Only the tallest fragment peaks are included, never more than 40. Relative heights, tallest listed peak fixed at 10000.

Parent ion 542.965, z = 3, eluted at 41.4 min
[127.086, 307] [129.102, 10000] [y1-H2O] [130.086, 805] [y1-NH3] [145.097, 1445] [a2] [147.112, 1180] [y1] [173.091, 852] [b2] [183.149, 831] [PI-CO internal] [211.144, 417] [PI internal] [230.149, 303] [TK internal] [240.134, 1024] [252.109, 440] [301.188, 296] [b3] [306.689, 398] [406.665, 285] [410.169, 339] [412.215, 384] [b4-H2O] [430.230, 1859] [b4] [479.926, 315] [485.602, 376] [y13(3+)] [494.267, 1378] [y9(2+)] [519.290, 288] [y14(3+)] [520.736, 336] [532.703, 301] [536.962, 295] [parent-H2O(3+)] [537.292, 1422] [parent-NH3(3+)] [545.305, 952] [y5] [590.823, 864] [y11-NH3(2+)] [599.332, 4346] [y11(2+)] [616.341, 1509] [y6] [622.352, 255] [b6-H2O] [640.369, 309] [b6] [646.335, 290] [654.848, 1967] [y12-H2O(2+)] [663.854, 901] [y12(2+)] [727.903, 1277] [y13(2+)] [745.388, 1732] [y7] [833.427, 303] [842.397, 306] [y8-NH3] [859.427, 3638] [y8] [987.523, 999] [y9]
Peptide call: ATKEPIKNEANNGLK 99%
Formula: C69H119N21O24
Calculated monoisotopic mass: 1625.8737 Da
Cleavages seen: 10 of 14
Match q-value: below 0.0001
Precursor neutral mass: 1625.873 Da
Order taken from the database: P5-I6, N11-L14

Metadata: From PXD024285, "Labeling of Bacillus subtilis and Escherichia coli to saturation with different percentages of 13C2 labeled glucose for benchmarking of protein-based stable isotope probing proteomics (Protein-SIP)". The study covers Escherichia coli and Bacillus subtilis subsp. subtilis 6051-HGW. Conditions of this sample: strain: K12; material: cells; medium: M9 minimal medium with glucose; treatment: glucose-2-13C labeling; dose: 0% 13C2 glucose (natural abundance). For digestion, trypsin was used. Instrument used: Q Exactive Plus. Fragmentation used: HCD.